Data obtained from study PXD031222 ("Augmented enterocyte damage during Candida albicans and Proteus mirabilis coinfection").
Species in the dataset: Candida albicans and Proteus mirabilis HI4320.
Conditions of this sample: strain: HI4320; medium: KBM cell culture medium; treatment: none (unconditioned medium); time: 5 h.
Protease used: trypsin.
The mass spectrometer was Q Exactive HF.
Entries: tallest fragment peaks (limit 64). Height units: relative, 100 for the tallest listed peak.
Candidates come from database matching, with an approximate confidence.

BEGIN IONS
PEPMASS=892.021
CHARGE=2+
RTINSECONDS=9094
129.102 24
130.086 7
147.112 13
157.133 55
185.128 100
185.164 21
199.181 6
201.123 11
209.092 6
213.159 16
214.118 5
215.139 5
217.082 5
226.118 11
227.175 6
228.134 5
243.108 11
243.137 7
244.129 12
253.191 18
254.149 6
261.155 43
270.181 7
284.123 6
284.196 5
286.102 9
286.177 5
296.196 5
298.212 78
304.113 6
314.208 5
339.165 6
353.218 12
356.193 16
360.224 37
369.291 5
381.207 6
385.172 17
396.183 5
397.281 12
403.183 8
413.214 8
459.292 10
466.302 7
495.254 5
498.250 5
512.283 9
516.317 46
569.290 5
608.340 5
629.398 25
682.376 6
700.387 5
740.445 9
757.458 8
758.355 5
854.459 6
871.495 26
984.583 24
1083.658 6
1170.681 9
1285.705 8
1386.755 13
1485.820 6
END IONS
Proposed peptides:
* ALIVTDSVLNQLGVVNK, probability 99%
Chemical formula: C79H139N21O25; Calculated monoisotopic mass: 1782.0251 Da; Bond coverage: 15 of 16; From protein: Probable alcohol dehydrogenase (PMI0657, B4ESZ6); Position in protein: 34-50; Stretches of unproven order: A1-L2
Peaks accounted for:
  147.112 y1
  261.155 y2
  360.224 y3
  459.292 y4
  516.317 y5
  629.398 y6
  757.458 y7
  871.495 y8
  984.583 y9
  1083.658 y10
  1170.681 y11
  1285.705 y12
  1386.755 y13
  1485.820 y14
  185.128 b2
  298.212 b3
  397.281 b4
  700.387 b7
  129.102 y1-18
  130.086 y1-17
  244.129 y2-17
  682.376 b7-18
  157.133 a2
  185.164 internal-IV-28
  199.181 internal-LI-28
  201.123 internal-VT
  213.159 internal-IV
  214.118 internal-VN
  217.082 internal-TD
  227.175 internal-LI
  228.134 internal-LN
  243.108 internal-NQ
  270.181 internal-LGV
  286.102 internal-TDS-18
  296.196 internal-IVT-18
  304.113 internal-TDS
  314.208 internal-IVT
  356.193 internal-LNQ
  403.183 internal-VTDS
  413.214 internal-NQLG